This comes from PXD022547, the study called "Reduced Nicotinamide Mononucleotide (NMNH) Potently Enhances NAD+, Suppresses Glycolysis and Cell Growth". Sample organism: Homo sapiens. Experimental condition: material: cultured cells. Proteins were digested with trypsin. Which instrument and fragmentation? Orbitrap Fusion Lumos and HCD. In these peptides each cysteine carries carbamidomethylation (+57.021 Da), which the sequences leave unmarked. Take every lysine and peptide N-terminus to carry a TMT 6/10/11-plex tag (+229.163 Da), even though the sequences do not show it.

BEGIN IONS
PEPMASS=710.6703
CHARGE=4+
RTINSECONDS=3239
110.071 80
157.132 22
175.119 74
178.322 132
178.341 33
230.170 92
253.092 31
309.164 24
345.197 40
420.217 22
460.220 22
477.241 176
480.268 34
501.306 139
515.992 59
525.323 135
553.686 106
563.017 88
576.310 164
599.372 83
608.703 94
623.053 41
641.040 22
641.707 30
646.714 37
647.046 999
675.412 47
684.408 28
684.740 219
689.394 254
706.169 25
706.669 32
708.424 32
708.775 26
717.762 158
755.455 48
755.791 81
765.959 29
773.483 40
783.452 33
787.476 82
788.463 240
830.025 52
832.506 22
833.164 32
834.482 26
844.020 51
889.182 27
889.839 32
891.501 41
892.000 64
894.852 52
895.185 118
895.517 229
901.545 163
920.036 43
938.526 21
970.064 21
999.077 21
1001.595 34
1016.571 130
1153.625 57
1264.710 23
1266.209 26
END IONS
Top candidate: DAKLDKSQIHDIVLVGGSTR
Conf.: very high, 99%
Modified residues: only the fixed ones | Theoretical neutral mass: 2838.6536 Da | Error: -0.5 ppm | From protein: Heat shock cognate 71 kDa protein (HSPA8, P11142) | Organism: Homo sapiens | Neutral mass: 2838.652 Da | Order not fixed by the main ion series: A2-D5, K6-Q8, G17-T19
Peak annotations:
647.046	b11^3+
689.394	y7
788.463	y8
684.740	b12^3+
477.241	y5
576.310	y6
901.545	y9
717.762	b13^3+
501.306	b5^2+
525.323	b8^3+
1016.571	y10
608.703	b10^3+
230.170	tag ion
563.017	b9^3+
787.476	b8^2+
755.791	b14^3+ 13C
110.071	immonium H
175.119	y1
1153.625	y11
844.020	b9^2+
755.455	b14^3+
920.036	y15^2+
345.197	b1
1001.595	b5
253.092	int HD
889.182	b19^3+
706.169	p-H2O^4+
420.217	y4
460.220	y5-NH3
970.064	b11^2+